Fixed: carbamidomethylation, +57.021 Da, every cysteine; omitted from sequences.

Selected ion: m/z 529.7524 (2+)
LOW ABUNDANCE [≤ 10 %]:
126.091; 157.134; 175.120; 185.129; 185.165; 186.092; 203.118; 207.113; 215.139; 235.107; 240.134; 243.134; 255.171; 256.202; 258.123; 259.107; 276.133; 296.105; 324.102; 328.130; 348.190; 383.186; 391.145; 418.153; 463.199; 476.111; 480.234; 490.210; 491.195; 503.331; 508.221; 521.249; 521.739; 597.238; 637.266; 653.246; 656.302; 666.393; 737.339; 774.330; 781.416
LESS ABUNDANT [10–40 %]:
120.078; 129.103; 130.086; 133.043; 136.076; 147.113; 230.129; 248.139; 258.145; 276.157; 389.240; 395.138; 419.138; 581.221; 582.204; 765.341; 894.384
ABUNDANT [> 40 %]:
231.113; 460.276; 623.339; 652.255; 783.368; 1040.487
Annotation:
147.113 → y1 +K
276.157 → y2 +E
389.240 → y3 +L
460.276 → y4 +A
623.339 → y5 +Y
783.368 → y6 +C
276.133 → b2 +QF
129.103 → y1-H2O
130.086 → y1-NH3
258.145 → y2-H2O
383.186 → y6-H2O²⁺
258.123 → b2-H2O
259.107 → b2-NH3
418.153 → b3-H2O
419.138 → b3-NH3
581.221 → b4-H2O
582.204 → b4-NH3
652.255 → b5-H2O
765.341 → b6-H2O
894.384 → b7-H2O
248.139 → a2
157.134 → int. AL-CO
185.129 → int. AL
207.113 → int. YA-CO
215.139 → int. LE-CO
235.107 → int. YA
243.134 → int. LE
296.105 → int. CY-CO
324.102 → int. CY
348.190 → int. YAL
395.138 → int. CYA
508.221 → int. CYAL
133.043 → imm. C(cam)
136.076 → imm. Y
Rank 1: QFCYALEK (confidence 0.99)
Modifications: only the fixed ones; Precursor error: -0.0 ppm; Explained intensity: 69%; Protein: Isocitrate dehydrogenase [NADP] (PF3D7_1345700, Q8I6T2); Protein positions: 382-389; Order taken from the database: Q1-F2

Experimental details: This sample is of Plasmodium falciparum 3D7 origin. The sample: strain: 3D7; material: schizont-stage parasites (saponin-lysed infected erythrocytes); treatment: vehicle (DMSO); time: 11 hours labelling, 34 to 45 hours post-invasion; medium: RPMI 1640 with Albumax II; extract: YnMyr-labelled proteins, neutravidin enriched. The sample was digested using trypsin. Instrument of acquisition: Q Exactive.